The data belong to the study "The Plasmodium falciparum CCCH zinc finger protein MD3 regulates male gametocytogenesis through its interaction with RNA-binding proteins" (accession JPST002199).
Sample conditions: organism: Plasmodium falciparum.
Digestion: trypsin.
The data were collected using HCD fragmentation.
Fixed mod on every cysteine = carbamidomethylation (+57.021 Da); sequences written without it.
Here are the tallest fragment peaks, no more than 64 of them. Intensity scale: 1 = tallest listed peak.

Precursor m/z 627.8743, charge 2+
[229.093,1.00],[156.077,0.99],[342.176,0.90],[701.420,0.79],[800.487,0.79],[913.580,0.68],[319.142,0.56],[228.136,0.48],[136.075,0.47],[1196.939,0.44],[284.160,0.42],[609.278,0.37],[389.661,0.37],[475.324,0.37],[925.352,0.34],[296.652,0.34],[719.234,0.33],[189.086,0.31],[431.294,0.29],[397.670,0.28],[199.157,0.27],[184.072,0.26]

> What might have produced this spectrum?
{"NNLIVPESLKK": 0.99}

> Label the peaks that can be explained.
475.324 is y4+, 701.420 is y6+, 800.487 is y7+, 913.580 is y8+, 229.093 is b2+, 342.176 is b3+, 228.136 is int(NL)